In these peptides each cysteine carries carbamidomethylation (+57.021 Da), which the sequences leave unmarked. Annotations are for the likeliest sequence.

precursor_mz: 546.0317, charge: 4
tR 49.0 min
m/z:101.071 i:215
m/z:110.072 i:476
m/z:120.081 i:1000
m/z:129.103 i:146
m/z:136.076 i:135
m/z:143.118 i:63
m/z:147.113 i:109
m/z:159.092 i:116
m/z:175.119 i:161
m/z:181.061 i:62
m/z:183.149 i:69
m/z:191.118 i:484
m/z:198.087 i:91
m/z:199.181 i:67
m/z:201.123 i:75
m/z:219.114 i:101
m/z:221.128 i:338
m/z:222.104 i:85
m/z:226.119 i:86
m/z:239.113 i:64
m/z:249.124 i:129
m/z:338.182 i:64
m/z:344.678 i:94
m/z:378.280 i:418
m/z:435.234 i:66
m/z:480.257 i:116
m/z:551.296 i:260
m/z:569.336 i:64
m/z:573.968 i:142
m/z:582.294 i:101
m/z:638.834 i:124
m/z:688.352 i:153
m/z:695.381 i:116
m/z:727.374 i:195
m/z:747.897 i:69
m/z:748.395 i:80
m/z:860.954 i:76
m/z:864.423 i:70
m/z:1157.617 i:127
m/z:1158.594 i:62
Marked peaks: {"y1": 175.119, "y2": 338.182, "y4": 480.257, "y5": 551.296, "y6": 688.352, "y6^2+": 344.678, "y10": 1157.617, "y13^2+": 747.897, "y15^3+": 573.968, "b2": 219.114, "a2": 191.118, "precursor^3+": 727.374, "internal PQ": 226.119, "internal TH": 239.113, "imm. Q": 101.071, "imm. H": 110.072, "imm. F": 120.081, "imm. Y": 136.076, "y13^2+ M+1": 748.395}
First choice: AFQNPQTHVIENLHAAAYR as its M+1 isotope - very likely
Formula: C97H146N30O28
Calculated mass: 2179.0923 Da
Share of listed intensity explained: 62%
Backbone bonds with an ion: 9 of 18
Neutral mass: 2180.098 Da (M+1 peak)

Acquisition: Derived from Homo sapiens. Recorded for this sample: material: liver tissue; method: LC-MS/MS, Q Exactive HF. Dissociation method: HCD.